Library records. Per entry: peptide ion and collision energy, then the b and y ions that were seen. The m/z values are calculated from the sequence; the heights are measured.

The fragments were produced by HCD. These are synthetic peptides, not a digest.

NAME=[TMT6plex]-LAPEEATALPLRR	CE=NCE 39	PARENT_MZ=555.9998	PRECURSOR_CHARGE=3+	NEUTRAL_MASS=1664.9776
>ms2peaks
#1 (175.119 71) = y1
#2 (271.182 34) = y4 2+
#3 (327.724 11) = y5 2+
#4 (331.220 3) = y2
#5 (343.254 31) = b1
#6 (363.243 8) = y6 2+
#7 (413.767 11) = y7 2+
#8 (414.291 100) = b2
#9 (444.304 3) = y3
#10 (449.285 30) = y8 2+
#11 (511.344 2) = b3
#12 (513.806 16) = y9 2+
#13 (541.357 54) = y4
#14 (578.328 2) = y10 2+
#15 (626.854 31) = y11 2+
#16 (640.387 59) = b4
#17 (654.441 10) = y5
#18 (662.373 21) = y12 2+
#19 (725.478 8) = y6
#20 (746.440 10) = b12 2+
#21 (769.429 49) = b5
#22 (826.526 5) = y7
#23 (840.466 18) = b6
#24 (941.514 7) = b7
#25 (1012.551 10) = b8
#26 (1125.635 2) = b9

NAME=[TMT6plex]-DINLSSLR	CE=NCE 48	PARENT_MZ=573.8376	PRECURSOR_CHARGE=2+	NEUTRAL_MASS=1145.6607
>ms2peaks
#1 (175.119 93) = y1
#2 (288.203 11) = y2
#3 (345.197 100) = b1
#4 (375.235 7) = y3
#5 (458.281 45) = b2
#6 (462.267 7) = y4
#7 (572.324 98) = b3
#8 (575.351 6) = y5
#9 (685.408 16) = b4
#10 (689.394 4) = y6
#11 (772.440 10) = b5
#12 (802.478 19) = y7
#13 (859.472 2) = b6

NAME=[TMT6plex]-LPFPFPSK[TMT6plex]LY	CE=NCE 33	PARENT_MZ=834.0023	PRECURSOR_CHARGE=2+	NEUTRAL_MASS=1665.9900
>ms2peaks
#1 (343.254 100) = b1
#2 (418.758 5) = y5 2+
#3 (440.307 5) = b2
#4 (540.818 9) = y7 2+
#5 (587.375 16) = b3
#6 (614.352 3) = y8 2+
#7 (652.423 3) = y3
#8 (662.879 7) = y9 2+
#9 (686.923 6) = b8 2+
#10 (739.455 1) = y4
#11 (743.465 9) = b9 2+
#12 (831.497 6) = b5
#13 (836.508 32) = y5
#14 (983.576 3) = y6
#15 (1080.629 24) = y7
#16 (1227.698 3) = y8
#17 (1324.750 36) = y9

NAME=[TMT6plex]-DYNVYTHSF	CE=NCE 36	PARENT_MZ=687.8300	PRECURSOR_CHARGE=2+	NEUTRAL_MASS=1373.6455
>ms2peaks
#1 (166.086 3) = y1
#2 (253.118 3) = y2
#3 (345.197 12) = b1
#4 (390.177 14) = y3
#5 (491.225 3) = y4
#6 (508.260 11) = b2
#7 (561.775 2) = b7 2+
#8 (605.291 8) = b8 2+
#9 (622.303 84) = b3
#10 (721.372 100) = b4
#11 (867.400 3) = y7
#12 (884.435 72) = b5
#13 (985.483 50) = b6

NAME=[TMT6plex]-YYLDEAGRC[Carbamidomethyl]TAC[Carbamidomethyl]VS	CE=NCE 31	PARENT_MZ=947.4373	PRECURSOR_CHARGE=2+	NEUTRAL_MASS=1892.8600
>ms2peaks
#1 (205.118 2) = y2
#2 (365.149 8) = y3
#3 (393.234 63) = b1
#4 (556.297 33) = b2
#5 (599.309 15) = b8 2+
#6 (669.381 22) = b3
#7 (679.324 8) = b9 2+
#8 (729.848 11) = b10 2+
#9 (765.366 13) = b11 2+
#10 (784.408 89) = b4
#11 (845.382 100) = b12 2+
#12 (853.365 5) = y7
#13 (894.916 80) = b13 2+
#14 (910.387 11) = y8
#15 (913.450 29) = b5
#16 (981.424 27) = y9
#17 (984.488 13) = b6
#18 (1041.509 6) = b7
#19 (1110.467 58) = y10
#20 (1225.494 18) = y11
#21 (1338.578 10) = y12
#22 (1501.641 14) = y13

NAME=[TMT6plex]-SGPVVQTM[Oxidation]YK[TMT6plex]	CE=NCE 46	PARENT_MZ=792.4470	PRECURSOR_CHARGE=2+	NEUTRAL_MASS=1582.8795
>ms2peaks
#1 (317.202 61) = b1
#2 (374.224 68) = b2
#3 (376.276 45) = y1
#4 (471.276 22) = b3
#5 (539.339 30) = y2
#6 (570.345 100) = b4
#7 (669.413 50) = b5
#8 (797.472 22) = b6
#9 (898.520 7) = b7

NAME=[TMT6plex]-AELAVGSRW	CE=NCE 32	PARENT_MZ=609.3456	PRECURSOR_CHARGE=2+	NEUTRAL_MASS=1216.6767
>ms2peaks
#1 (205.097 10) = y1
#2 (301.207 21) = b1
#3 (361.198 2) = y2
#4 (430.250 40) = b2
#5 (448.230 2) = y3
#6 (505.252 14) = y4
#7 (507.301 83) = b8 2+
#8 (543.334 34) = b3
#9 (604.320 12) = y5
#10 (614.371 100) = b4
#11 (675.357 24) = y6
#12 (713.440 62) = b5
#13 (770.461 31) = b6
#14 (788.441 48) = y7
#15 (857.493 24) = b7
#16 (917.484 36) = y8

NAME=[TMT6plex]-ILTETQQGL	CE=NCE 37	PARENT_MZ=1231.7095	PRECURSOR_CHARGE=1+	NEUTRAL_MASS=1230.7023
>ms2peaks
#1 (189.123 3) = y2
#2 (317.182 2) = y3
#3 (343.254 100) = b1
#4 (456.338 67) = b2
#5 (546.288 2) = y5
#6 (557.386 39) = b3
#7 (686.429 53) = b4
#8 (787.476 21) = b5
#9 (915.535 16) = b6
#10 (1043.593 5) = b7
#11 (1100.615 2) = b8

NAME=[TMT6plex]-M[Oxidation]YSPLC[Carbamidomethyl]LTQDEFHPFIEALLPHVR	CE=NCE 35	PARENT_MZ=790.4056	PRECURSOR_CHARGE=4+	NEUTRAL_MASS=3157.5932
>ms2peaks
#1 (175.119 11) = y1
#2 (206.127 3) = y3 2+
#3 (254.653 10) = y4 2+
#4 (274.187 4) = y2
#5 (311.195 2) = y5 2+
#6 (377.206 11) = b1
#7 (411.246 5) = y3
#8 (508.299 85) = y4
#9 (540.269 14) = b2
#10 (621.383 18) = y5
#11 (627.301 69) = b3
#12 (646.380 5) = y11 2+
#13 (714.909 5) = y12 2+
#14 (724.354 2) = b4
#15 (734.467 12) = y6
#16 (788.443 3) = y13 2+
#17 (805.504 18) = y7
#18 (837.438 60) = b5
#19 (852.965 3) = y14 2+
#20 (910.478 8) = y15 2+
#21 (934.547 19) = y8
#22 (974.507 5) = y16 2+
#23 (997.468 26) = b6
#24 (1025.031 23) = y17 2+
#25 (1047.631 13) = y9
#26 (1056.492 2) = b15 2+
#27 (1081.573 8) = y18 2+
#28 (1110.552 5) = b7
#29 (1113.034 1) = b16 2+
#30 (1161.589 7) = y19 2+
#31 (1177.555 3) = b17 2+
#32 (1194.699 9) = y10
#33 (1211.600 2) = b8
#34 (1213.074 5) = b18 2+
#35 (1218.131 1) = y20 2+
#36 (1269.616 3) = b19 2+
#37 (1291.752 100) = y11
#38 (1428.811 9) = y12
#39 (1575.879 2) = y13
#40 (1704.922 1) = y14

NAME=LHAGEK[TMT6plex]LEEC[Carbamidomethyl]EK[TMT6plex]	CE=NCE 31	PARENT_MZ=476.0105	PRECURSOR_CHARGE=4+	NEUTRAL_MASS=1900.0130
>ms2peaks
#1 (251.150 41) = b2
#2 (254.629 2) = b5 2+
#3 (322.187 14) = b3
#4 (333.178 12) = y3 2+
#5 (369.884 1) = b8 3+
#6 (376.276 100) = y1
#7 (379.209 2) = b4
#8 (412.898 3) = b9 3+
#9 (433.258 54) = b6 2+
#10 (489.800 42) = b7 2+
#11 (505.318 73) = y2
#12 (508.251 3) = b5
#13 (509.255 2) = b11 3+
#14 (554.322 42) = b8 2+
#15 (618.843 28) = b9 2+
#16 (665.349 30) = y3
#17 (698.858 3) = b10 2+
#18 (794.392 7) = y4

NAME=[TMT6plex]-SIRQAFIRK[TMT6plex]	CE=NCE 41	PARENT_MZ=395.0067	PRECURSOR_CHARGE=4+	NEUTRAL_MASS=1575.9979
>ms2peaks
#1 (293.697 46) = b3 2+
#2 (317.202 92) = b1
#3 (323.234 11) = y3 2+
#4 (331.213 8) = y6 3+
#5 (357.727 40) = b4 2+
#6 (376.276 100) = y1
#7 (393.245 45) = b5 2+
#8 (396.768 14) = y4 2+
#9 (430.286 35) = b2
#10 (432.287 17) = y5 2+
#11 (466.779 34) = b6 2+
#12 (496.316 14) = y6 2+
#13 (523.321 6) = b7 2+
#14 (586.387 15) = b3
#15 (785.483 5) = b5
#16 (932.552 9) = b6

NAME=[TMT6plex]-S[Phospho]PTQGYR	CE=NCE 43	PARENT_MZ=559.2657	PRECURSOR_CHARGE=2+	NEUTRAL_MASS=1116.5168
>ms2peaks
#1 (175.119 100) = y1
#2 (338.182 10) = y2
#3 (361.185 2) = y6 2+
#4 (395.204 25) = y3
#5 (397.169 41) = b1
#6 (523.262 17) = y4
#7 (624.310 17) = y5
#8 (721.363 66) = y6
#9 (780.349 3) = b5

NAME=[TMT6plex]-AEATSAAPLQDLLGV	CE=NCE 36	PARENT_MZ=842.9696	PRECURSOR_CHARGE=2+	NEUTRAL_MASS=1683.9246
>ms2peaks
#1 (175.108 1) = y2
#2 (288.192 1) = y3
#3 (301.207 2) = b1
#4 (430.250 4) = b2
#5 (501.287 3) = b3
#6 (602.335 6) = b4
#7 (689.367 11) = b5
#8 (760.404 34) = b6
#9 (831.441 100) = b7
#10 (928.494 1) = b8
#11 (1041.578 7) = b9
#12 (1169.636 1) = b10
#13 (1284.663 5) = b11

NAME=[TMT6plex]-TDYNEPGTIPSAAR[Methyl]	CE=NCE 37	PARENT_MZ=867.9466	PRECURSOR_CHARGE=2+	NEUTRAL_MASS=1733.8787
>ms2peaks
#1 (189.135 52) = y1
#2 (260.172 4) = y2
#3 (331.218 24) = b1
#4 (418.241 3) = y4
#5 (442.253 2) = y9 2+
#6 (446.245 100) = b2
#7 (515.294 35) = y5
#8 (609.308 19) = b3
#9 (628.378 8) = y6
#10 (723.351 38) = b4
#11 (729.425 3) = y7
#12 (786.447 5) = y8
#13 (852.394 79) = b5
#14 (883.500 92) = y9
#15 (949.446 3) = b6
#16 (1006.468 7) = b7
#17 (1012.542 11) = y10
#18 (1107.516 25) = b8
#19 (1126.585 11) = y11
#20 (1220.600 18) = b9
#21 (1289.648 29) = y12
#22 (1404.675 10) = y13
#23 (1546.759 3) = b13